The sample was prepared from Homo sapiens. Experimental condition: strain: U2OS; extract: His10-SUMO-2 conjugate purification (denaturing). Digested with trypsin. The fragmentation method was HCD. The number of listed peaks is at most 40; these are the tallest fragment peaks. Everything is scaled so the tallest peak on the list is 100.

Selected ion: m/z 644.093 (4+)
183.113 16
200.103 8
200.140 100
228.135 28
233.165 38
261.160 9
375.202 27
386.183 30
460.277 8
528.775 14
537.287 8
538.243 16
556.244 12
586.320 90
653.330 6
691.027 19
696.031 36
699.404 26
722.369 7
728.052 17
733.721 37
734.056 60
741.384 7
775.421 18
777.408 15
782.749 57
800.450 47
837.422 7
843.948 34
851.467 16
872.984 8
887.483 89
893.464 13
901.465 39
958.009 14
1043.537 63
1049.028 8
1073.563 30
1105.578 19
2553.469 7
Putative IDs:
* NLFIGNLDHSVSEVELRRAFEK, fairly confident
Chemical formula: C114H181N33O35 | Theoretical neutral mass: 2572.3398 Da | Bonds covered: 8 of 21 | Protein: Putative RNA-binding protein 15B (RBM15B, Q8NDT2) | Protein positions: 338-359 | Stretches of unproven order: N1-L2, G5-N6, S10-E15, L16-K22
Matched peaks: 200.140 (a2), 228.135 (b2), 233.165 (int. LF-CO), 261.160 (int. LF), 375.202 (b3), 460.277 (y7++), 696.031 (y18+++), 733.721 (y19+++), 734.056 (y19+++ iso1), 775.421 (y13++), 782.749 (y20+++), 843.948 (y14++), 901.465 (y15++), 958.009 (y16++), 1043.537 (y18++)